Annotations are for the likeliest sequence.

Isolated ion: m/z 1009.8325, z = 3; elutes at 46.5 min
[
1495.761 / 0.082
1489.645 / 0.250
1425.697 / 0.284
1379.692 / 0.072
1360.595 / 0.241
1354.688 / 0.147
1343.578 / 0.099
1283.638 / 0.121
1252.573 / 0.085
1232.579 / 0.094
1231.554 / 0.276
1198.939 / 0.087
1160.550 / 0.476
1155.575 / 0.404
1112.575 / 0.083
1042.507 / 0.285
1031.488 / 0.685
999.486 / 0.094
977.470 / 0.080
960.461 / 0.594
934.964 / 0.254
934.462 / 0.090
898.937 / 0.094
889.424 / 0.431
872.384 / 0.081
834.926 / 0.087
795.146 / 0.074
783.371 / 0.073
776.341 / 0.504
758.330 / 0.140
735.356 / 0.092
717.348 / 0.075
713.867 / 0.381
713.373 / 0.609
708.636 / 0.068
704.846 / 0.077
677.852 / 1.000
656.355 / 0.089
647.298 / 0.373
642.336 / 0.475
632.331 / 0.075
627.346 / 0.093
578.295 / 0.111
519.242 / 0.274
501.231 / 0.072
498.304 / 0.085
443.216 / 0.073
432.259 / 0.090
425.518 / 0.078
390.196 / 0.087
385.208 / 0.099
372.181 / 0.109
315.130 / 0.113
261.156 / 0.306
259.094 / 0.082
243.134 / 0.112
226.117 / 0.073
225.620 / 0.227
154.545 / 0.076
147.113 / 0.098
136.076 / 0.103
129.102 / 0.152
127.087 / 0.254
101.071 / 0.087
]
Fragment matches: y1 +K (147.113), y2 +N (261.156), y3 +E (390.196), y4 +E (519.242), y5 +Q (647.298), y6 +E (776.341), y7 +L (889.424), y8 +A (960.461), y9 +A (1031.488), y10 +E (1160.550), y13 +EEA (1489.645), b4 (498.304), b5 +E (627.346), b8 +K(+43.01)DE (1042.507), b9(2+) +L (578.295), b10 +Q (1283.638), b10(2+) (642.336), b11 +A (1354.688), b11(2+) (677.852), b12(2+) +A (713.373), b16(2+) (934.462), y1-H2O (129.102), y3-H2O (372.181), y4-H2O (501.231), y6-H2O (758.330), y7-NH3 (872.384), y12-NH3 (1343.578), b2-NH3(2+) (127.087), b12-NH3(2+) (704.846), internal LE (243.134), internal EE (259.094), internal AALE (385.208), Imm-Q (101.071)
Proposed peptide: RLEVEK(+43.01)DELQAALEEAEAALEQEENK
Match probability: 90%
Could also be: none
Mods: carbamylation on K6
Calculated monoisotopic mass: 3026.4680 Da
Error: +2.5 ppm
Share of listed intensity explained: 67%
Backbone bonds with an ion: 18 of 25
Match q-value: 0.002
Species: Periplaneta americana
Precursor neutral mass: 3026.476 Da

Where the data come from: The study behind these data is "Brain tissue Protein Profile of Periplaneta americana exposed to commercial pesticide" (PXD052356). The sample analysed here came from Periplaneta americana. Sample conditions: material: brain tissue; treatment: commercial pesticide (Laxman Rekha). Cleavage enzyme: trypsin. Run on Q Exactive, fragmented with HCD.